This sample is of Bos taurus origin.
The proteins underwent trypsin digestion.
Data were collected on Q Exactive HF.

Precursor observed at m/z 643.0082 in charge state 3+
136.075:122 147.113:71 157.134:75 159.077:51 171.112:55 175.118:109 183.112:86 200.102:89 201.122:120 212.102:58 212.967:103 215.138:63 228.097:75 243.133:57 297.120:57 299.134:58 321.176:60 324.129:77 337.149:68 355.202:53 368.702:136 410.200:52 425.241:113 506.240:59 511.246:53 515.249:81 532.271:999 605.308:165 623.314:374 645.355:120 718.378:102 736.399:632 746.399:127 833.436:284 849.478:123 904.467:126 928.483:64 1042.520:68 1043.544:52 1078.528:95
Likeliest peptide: GHEVTVLISSASTIPNSSK
Match probability: 99%
Lower-ranked matches: none
Error: -1.6 ppm; Intensity explained: 78%; Residues whose order the peaks leave open: G1-E3, T5-V6, P15-N16
Fragment annotation: 532.271 y(5), 736.399 b(7), 623.314 b(6), 833.436 y(8), 605.308 b(6)-18, 368.702 b(7)^2+, 746.399 y(7), 904.467 y(9), 849.478 b(8), 201.122 int VT, 645.355 y(6), 425.241 b(8)^2+, 718.378 b(7)-18, 1078.528 y(11), 183.112 int VT-18, 515.249 y(5)-17, 324.129 b(3), 147.113 y(1), 215.138 int TI, 321.176 y(3), 506.240 b(5)-18, 212.102 b(4)^2+, 299.134 int PNS, 159.077 int SA